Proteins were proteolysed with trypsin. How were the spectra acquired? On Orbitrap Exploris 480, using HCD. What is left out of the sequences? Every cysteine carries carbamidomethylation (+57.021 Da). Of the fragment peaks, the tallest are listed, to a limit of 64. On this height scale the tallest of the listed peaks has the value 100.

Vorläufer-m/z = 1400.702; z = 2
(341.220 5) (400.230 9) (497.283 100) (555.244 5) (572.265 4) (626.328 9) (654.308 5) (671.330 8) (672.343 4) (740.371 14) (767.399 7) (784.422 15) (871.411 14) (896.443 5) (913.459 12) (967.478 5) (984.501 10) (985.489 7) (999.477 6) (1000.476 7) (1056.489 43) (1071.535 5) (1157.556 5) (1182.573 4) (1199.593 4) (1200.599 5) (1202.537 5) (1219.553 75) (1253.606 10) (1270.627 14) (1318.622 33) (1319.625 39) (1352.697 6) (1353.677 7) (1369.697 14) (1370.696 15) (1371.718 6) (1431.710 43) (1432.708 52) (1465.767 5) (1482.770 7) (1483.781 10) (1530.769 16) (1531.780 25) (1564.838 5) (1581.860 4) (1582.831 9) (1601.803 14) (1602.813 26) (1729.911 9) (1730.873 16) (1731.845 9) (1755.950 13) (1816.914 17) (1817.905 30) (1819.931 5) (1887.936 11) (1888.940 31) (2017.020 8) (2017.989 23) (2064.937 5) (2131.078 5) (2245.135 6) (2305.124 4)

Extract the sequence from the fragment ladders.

The precursor has m/z 1400.702 and charge 2+, which gives a neutral mass of 2799.389 Da.

Take water plus a proton (19.018) as the start and read the y series from the C-terminus:
y(n) 400.230: +381.212 = an unread stretch
y(n) 497.283: +97.053 = P
y(n) 626.328: +129.045 = E
y(n) 740.371: +114.043 = N
y(n) 871.411: +131.040 = M
y(n) 999.477: +128.066 = Q
y(n) 1056.489: +57.012 = G
y(n) 1219.553: +163.064 = Y
y(n) 1318.622: +99.069 = V
y(n) 1431.710: +113.088 = L/I
y(n) 1530.769: +99.059 = V
y(n) 1601.803: +71.034 = A
y(n) 1887.936: +286.133 = an unread stretch
Mass difference, last y ion to MH+: 912.46 = an unread stretch

Starting from a proton (1.007), the b series reads from the N-terminus:
b(n) 341.220: +340.213 = an unread stretch
b(n) 671.330: +330.110 = an unread stretch
b(n) 784.422: +113.092 = L/I
b(n) 913.459: +129.037 = E
b(n) 984.501: +71.042 = A
b(n) 1071.535: +87.034 = S
b(n) 1199.593: +128.058 = Q
b(n) 1270.627: +71.034 = A
b(n) 1369.697: +99.070 = V
b(n) 1482.770: +113.073 = L/I

These steps get as far as {340.213}{330.110}LEASQAVLVYGQMNEP{381.212}, leaving the gaps open. Leu and Ile weigh the same, so both are written L.

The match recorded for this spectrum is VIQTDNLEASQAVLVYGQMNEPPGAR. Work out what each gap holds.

VIQ accounts for the 340.213 gap (calc. 340.211).
TDN accounts for the 330.110 gap (calc. 330.118).
PGAR accounts for the 381.212 gap (calc. 381.212).
Calculated mass 2799.386 Da; observed 2799.389 Da.

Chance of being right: 99%
Labelled peaks: b3 341.220 | y4 400.230 | y5 497.283 | y6 626.328 | b6-NH3 654.308 | b6 671.330 | y7 740.371 | b7-NH3 767.399 | b7 784.422 | y8 871.411 | b8-NH3 896.443 | b8 913.459 | b9-NH3 967.478 | b9 984.501 | y9 999.477 | y19-NH3++ 1000.476 | y10 1056.489 | b10 1071.535 | b11-NH3 1182.573 | b11 1199.593 | b11 isotope 1200.599 | y11-NH3 1202.537 | y11 1219.553 | b12-NH3 1253.606 | b12 1270.627 | y12 1318.622 | y12 isotope 1319.625 | b13 1369.697 | b13 isotope 1370.696 | y13 1431.710 | y13 isotope 1432.708 | b14-NH3 1465.767 | b14 1482.770 | b14 isotope 1483.781 | y14 1530.769 | y14 isotope 1531.780 | b15-NH3 1564.838 | b15 1581.860 | y15 1601.803 | y15 isotope 1602.813 | y17 1816.914 | y17 isotope 1817.905 | y18 1887.936